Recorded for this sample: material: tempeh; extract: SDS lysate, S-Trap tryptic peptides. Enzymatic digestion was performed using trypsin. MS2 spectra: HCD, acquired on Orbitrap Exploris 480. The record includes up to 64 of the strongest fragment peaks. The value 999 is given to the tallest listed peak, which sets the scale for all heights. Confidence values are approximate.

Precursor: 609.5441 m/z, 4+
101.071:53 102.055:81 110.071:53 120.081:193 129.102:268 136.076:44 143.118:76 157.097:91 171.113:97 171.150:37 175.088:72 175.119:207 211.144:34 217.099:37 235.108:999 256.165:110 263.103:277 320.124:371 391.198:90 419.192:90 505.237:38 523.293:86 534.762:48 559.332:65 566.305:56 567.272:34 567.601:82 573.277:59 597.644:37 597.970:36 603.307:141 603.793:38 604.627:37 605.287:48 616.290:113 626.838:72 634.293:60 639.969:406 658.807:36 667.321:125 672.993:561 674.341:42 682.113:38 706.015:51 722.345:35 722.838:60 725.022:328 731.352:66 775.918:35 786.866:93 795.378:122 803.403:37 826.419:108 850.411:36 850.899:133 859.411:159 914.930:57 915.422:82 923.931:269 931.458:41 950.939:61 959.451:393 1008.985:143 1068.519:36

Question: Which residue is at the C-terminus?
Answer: Arginine, i.e. R.

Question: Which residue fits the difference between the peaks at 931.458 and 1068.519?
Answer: The separation is 137.061, consistent with histidine (H) at residue mass 137.059.

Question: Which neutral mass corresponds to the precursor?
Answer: That works out to 2434.147 Da: (m/z − 1.00728) × 4.

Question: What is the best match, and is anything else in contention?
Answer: DFGVVAEQQQQHHQEDQQKR
Confidence: 0.99
Other contenders: -

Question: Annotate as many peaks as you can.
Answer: 101.071: Imm-Q | 102.055: Imm-E | 110.071: Imm-H | 120.081: Imm-F | 129.102: internal-GV-28 | 143.118: internal-VA-28 | 157.097: internal-GV | 171.113: internal-VA | 175.119: y1 | 235.108: a2 | 256.165: internal-GVV | 263.103: b2 | 320.124: b3 | 391.198: a4 | 419.192: b4 | 534.762: y8^2+ | 559.332: y4 | 573.277: y13^3+ | 605.287: prec-17^4+ | 616.290: y14^3+ | 639.969: y15^3+ | 658.807: y10-17^2+ | 667.321: y10^2+ | 672.993: y16^3+ | 706.015: y17^3+ | 722.345: y11-18^2+ | 722.838: y11-17^2+ | 725.022: y18^3+ | 731.352: y11^2+ | 786.866: y12-17^2+ | 795.378: y12^2+ | 803.403: y6 | 850.411: y13-18^2+ | 850.899: y13-17^2+ | 859.411: y13^2+ | 914.930: y14-18^2+ | 915.422: y14-17^2+ | 923.931: y14^2+ | 931.458: y7 | 950.939: y15-17^2+ | 959.451: y15^2+ | 1008.985: y16^2+ | 1068.519: y8